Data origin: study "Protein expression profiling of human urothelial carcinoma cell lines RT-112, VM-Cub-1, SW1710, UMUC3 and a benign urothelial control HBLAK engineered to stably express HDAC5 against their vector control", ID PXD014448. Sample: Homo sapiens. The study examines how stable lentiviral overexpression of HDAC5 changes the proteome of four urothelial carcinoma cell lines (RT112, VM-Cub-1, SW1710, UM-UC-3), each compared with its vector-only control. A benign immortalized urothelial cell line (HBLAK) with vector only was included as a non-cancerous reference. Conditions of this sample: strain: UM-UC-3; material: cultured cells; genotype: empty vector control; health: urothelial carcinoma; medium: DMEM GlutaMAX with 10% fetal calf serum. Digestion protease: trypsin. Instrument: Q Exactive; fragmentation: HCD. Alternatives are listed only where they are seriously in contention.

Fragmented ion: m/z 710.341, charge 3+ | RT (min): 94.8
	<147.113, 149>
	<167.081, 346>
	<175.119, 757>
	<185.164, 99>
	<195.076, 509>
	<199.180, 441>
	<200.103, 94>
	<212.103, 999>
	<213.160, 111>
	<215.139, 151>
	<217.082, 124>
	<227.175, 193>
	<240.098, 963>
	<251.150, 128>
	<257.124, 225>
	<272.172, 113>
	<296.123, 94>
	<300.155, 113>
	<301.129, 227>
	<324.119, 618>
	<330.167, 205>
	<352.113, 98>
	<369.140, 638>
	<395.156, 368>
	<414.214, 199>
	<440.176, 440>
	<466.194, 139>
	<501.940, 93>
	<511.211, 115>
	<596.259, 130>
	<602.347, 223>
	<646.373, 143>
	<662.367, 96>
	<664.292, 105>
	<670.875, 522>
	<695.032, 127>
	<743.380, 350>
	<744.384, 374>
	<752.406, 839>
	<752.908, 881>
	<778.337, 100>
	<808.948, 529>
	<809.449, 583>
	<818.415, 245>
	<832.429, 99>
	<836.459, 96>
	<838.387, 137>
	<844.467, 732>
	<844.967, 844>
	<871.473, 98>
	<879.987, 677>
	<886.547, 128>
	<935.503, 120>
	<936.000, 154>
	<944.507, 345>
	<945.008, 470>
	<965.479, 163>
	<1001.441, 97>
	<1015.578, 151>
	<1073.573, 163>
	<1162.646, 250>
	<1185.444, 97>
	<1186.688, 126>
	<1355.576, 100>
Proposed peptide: [+57.0215]-IC[+57.0215]HQIEYYFGDFNLPR, doubtful; else IC[+57.0215]H[+57.0215]QIEYYFGDFNLPR, doubtful
The fragments leave the site open.
Neutral mass: 2128.001 Da
Identified fragments under the best match: 175.119 [y1+]; 743.380 [y6-H2O+]; 818.415 [y7+]; 965.479 [y8+]; 646.373 [y5+]; 838.387 [b6+]; 596.259 [b4+]; 272.172 [y2+]; 1001.441 [b7+]